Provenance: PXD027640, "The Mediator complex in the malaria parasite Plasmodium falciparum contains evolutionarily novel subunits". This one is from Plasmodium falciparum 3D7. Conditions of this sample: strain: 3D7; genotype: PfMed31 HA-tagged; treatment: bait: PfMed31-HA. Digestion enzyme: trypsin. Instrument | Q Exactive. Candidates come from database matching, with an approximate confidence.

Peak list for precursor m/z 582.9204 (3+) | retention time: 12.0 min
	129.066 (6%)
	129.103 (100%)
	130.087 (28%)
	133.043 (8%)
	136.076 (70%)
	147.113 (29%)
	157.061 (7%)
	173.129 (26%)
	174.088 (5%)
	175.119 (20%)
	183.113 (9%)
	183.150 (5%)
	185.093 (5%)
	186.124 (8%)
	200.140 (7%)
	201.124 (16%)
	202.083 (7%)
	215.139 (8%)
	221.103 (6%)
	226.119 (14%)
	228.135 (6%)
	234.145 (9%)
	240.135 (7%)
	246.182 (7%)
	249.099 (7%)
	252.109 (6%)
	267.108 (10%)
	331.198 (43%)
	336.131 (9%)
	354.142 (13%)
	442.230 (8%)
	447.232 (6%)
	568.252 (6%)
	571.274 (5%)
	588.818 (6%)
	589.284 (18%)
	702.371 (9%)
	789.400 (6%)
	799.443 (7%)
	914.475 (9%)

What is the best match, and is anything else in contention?
EHSPYDDNSLEEPSK
Probability correct: 0.99
Lower-ranked matches: n/a

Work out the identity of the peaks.
129.103 [y1-H2O] | 130.087 [y1-NH3] | 136.076 [immonium Y] | 147.113 [y1] | 173.129 [int(SL-CO)] | 174.088 [int(NS-CO)] | 183.113 [int(SL-H2O)] | 185.093 [int(SP)] | 201.124 [int(SL)] | 202.083 [int(NS)] | 234.145 [y2] | 249.099 [b2-H2O] | 267.108 [b2] | 331.198 [y3] | 336.131 [b3-H2O] | 354.142 [b3] | 442.230 [y4-H2O] | 571.274 [y5-H2O] | 589.284 [y5] | 702.371 [y6] | 789.400 [y7]

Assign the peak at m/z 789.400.
Identity of m/z 789.400: y7 - the last 7 residues (SLEEPSK), charge 1+.